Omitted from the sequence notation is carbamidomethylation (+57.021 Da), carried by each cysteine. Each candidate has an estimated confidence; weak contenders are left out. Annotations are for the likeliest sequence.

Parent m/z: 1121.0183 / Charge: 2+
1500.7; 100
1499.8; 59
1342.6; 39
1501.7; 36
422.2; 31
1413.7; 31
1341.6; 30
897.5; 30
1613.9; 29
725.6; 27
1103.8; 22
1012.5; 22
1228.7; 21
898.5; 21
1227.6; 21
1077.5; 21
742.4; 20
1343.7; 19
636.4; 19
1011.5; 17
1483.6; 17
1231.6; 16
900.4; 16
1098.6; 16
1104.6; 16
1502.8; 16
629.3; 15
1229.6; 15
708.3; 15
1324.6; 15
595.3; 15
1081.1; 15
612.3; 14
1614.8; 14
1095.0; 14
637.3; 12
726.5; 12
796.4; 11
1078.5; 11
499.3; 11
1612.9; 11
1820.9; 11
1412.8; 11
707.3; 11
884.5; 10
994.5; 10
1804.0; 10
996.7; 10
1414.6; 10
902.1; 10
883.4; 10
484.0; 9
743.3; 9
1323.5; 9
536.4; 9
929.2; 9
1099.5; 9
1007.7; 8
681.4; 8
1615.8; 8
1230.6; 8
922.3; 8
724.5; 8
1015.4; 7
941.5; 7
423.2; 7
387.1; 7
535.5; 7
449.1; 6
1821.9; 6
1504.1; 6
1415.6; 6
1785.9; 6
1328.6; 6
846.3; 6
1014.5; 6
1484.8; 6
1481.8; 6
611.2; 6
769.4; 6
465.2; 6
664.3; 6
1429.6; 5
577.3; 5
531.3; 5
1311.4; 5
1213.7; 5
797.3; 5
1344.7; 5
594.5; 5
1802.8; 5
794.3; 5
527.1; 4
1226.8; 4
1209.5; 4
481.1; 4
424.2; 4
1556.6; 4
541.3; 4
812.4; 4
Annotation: 422.2 -> y4 | 535.5 -> y5 | 636.4 -> y6 | 796.4 -> y7 | 897.5 -> y8 | 1011.5 -> y9 | 1227.6 -> y11 | 1341.6 -> y12 | 1412.8 -> y13 | 1499.8 -> y14 | 1612.9 -> y15 | 629.3 -> b6 | 742.4 -> b7 | 900.4 -> b9 | 1014.5 -> b10 | 994.5 -> y9-NH3 | 1324.6 -> y12-NH3 | 1481.8 -> y14-H2O | 611.2 -> b6-H2O | 612.3 -> b6-NH3 | 724.5 -> b7-H2O | 812.4 -> b8-NH3 | 883.4 -> b9-NH3 | 1098.6 -> b11-NH3 | 1213.7 -> b12-NH3 | 1802.8 -> b17-NH3 | 423.2 -> y4 13C | 743.3 -> b7 13C | 797.3 -> y7 13C | 898.5 -> y8 13C | 1099.5 -> b11-NH3 13C
Interpretation: ISNANEISANTN[Deamidated]NTCTISTSK
Est. probability: 50%
Also possible: ISNANEISANTNN[Deamidated]TCTISTSK (confidence 25%); ISNANEISAN[Deamidated]TNNTCTISTSK (confidence 20%)
Species: Saccharomyces cerevisiae
Neutral mass: 2240.022 Da

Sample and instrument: The material is from Saccharomyces cerevisiae. Sample details: material: Snf2-GFP affinity purification; extract: GFP nanobody pull-down, in-gel trypsin digest. Proteins were cut into peptides with trypsin. The instrument in this experiment was Orbitrap Fusion. The fragment scans are low resolution (about ±0.5 m/z).